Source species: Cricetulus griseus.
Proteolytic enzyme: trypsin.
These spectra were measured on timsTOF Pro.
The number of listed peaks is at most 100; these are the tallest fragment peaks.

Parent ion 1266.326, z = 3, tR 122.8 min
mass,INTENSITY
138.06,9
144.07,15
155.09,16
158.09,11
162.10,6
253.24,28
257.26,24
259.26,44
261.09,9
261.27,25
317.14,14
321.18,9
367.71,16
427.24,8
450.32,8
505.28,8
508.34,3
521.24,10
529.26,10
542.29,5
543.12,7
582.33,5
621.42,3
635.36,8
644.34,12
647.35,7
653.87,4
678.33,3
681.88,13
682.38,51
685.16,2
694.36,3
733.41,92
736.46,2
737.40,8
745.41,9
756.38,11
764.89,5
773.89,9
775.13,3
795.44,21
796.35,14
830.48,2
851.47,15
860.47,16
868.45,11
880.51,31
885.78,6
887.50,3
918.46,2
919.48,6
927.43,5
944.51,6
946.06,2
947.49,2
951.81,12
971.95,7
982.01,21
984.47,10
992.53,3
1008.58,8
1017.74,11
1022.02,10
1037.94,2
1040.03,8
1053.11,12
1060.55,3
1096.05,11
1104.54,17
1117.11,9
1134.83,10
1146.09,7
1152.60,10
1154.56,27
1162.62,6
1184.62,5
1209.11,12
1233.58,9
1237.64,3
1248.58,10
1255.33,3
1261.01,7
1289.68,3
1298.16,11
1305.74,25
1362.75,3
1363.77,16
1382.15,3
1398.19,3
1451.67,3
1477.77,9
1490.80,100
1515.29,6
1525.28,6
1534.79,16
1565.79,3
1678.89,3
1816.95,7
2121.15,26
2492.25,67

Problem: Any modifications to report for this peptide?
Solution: Yes, it carries a TMTpro tag on the N-terminus and a TMTpro tag on K34.

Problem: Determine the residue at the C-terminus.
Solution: Residue: lysine (K).

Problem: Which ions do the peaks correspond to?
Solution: 1490.80 [y12], 733.41 [b5], 2492.25 [b24], 880.51 [y6], 1305.74 [y10], 795.44 [y13++], 851.47 [y14-NH3++], 681.88 [y11++], 1298.16 [y24++], 1477.77 [b13], 1117.11 [y20++], 1008.58 [y7], 737.40 [y12-NH3++], 944.51 [y16-NH3++], 1184.62 [b10-H2O], 621.42 [y3], 1060.55 [y19++], 508.34 [y2], 887.50 [b7], 1362.75 [y11], 1289.68 [b11], 830.48 [b6], 736.46 [y4]

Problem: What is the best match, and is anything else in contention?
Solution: (tmtpro)-GGSQVPGVDTSSTSLGTGSVEVQGPSLQSGDIGK(tmtpro)
Reliability: 0.99